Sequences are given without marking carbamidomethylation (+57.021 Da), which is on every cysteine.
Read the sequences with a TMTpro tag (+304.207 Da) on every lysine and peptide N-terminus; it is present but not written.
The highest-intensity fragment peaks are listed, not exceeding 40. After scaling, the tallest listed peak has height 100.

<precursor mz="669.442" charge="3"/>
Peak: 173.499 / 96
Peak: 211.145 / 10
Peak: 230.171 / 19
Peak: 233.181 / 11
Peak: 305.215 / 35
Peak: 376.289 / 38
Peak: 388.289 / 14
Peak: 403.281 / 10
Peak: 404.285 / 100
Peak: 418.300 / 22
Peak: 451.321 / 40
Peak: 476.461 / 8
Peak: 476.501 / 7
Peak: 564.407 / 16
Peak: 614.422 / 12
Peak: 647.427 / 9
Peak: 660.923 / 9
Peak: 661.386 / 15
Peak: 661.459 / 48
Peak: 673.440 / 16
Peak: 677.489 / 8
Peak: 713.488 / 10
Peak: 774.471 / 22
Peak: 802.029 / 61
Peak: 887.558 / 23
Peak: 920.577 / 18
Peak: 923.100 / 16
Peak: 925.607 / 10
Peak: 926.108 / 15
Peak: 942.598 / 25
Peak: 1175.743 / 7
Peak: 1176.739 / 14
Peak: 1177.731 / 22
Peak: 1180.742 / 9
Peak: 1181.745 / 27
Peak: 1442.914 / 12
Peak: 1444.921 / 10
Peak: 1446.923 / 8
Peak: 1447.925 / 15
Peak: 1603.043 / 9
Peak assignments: internal-PL (211.145), intact tag (305.215), a1 (376.289), b1 (404.285), y1 (451.321), y2 (564.407), b3 (614.422), y6++ (647.427), y3 (661.459), b7++ (673.440), b4 (713.488), y9++ (802.029), internal-PLVAEK (942.598), b8 (1442.914), y9 (1603.043)
Interpretation: VPLVAEKPLK
How sure: 99%
Mods: only the fixed ones
Monoisotopic mass: 2005.3121 Da
Cleavages seen: 6 of 9
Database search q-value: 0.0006
Precursor neutral mass: 2005.304 Da

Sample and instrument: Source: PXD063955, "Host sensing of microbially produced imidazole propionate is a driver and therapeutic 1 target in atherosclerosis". Sample: Mus musculus. Proteolysis: trypsin. Spectra were recorded on Orbitrap Fusion using HCD fragmentation.